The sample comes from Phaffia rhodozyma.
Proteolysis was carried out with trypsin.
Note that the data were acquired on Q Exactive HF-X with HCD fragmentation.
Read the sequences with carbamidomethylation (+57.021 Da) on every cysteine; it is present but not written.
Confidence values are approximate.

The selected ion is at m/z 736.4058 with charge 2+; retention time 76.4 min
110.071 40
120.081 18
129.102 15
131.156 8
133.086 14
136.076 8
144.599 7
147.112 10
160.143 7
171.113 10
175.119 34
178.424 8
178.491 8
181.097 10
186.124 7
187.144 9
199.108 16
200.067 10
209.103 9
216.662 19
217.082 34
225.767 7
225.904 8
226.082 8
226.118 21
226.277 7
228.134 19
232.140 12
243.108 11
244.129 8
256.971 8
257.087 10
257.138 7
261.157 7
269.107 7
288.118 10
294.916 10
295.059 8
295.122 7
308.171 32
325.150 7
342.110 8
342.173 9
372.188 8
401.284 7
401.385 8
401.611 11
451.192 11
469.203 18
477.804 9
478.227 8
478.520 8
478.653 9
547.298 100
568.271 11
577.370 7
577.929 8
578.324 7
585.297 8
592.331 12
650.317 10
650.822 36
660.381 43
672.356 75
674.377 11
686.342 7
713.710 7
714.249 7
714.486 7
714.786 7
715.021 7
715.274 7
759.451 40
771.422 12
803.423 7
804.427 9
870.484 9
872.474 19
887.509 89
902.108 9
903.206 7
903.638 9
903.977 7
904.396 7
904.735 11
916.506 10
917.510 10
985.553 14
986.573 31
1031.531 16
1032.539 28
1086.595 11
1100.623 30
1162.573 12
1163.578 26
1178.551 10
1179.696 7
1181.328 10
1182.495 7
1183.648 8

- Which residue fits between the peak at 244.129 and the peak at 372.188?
  The spacing of 128.059 matches glutamine (Q), whose residue mass is 128.059.

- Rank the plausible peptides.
  GSVQNVQVLPAFGR
Estimated probability: 99%
Alternatives: none found

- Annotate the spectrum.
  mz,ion
120.081,Imm-F
175.119,y1
226.118,b3-18
232.140,y2
244.129,b3
372.188,b4
469.203,b5-17
547.298,y5
568.271,b6-17
585.297,b6
660.381,y6
759.451,y7
870.484,y8-17
887.509,y8
986.573,y9
1100.623,y10
Probably mixed in: VAHMDLEGLTLDR/2 at m/z 735.38, with b2 171.113, b3 308.171, y7 803.423, y8 916.506, y9 1031.531, y10 1162.573